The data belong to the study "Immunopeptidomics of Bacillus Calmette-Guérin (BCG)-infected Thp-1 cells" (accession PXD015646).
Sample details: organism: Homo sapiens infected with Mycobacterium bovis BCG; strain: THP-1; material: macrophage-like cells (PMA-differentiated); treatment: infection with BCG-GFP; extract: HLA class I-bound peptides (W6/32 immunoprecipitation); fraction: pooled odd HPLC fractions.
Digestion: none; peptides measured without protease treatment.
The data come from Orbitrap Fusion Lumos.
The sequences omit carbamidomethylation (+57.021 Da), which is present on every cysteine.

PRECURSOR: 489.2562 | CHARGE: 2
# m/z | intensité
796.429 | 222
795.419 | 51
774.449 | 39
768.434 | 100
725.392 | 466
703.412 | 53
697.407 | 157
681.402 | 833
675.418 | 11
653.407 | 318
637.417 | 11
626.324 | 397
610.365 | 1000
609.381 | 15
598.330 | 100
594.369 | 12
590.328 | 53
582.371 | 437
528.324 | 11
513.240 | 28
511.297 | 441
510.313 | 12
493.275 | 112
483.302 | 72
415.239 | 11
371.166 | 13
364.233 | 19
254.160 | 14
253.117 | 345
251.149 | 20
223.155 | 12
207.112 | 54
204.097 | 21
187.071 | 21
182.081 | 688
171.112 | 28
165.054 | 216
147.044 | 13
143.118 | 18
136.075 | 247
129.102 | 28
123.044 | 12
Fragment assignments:
- y1+ +Y, 182.081
- y2+ +A, 253.117
- b5+, 513.240
- b6+ +L, 626.324
- b7+ +V, 725.392
- b8+ +A, 796.429
- a6+, 598.330
- a8+, 768.434
- int(PRSGL), 511.297
- int(PRSGLV), 610.365
- imm. Y, 136.075
Putative IDs:
#1 DPRSGLVAY, probability 0.95
PTMs: none | Formula: C43H68N12O14 | Theoretical neutral mass: 976.4978 Da | Share of listed intensity explained: 60% | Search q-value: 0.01 | Protein match: Mitogen-activated protein kinase-binding protein 1 (MAPKBP1, O60336) | Protein positions: 58-66 | Stretches of unproven order: D1-G5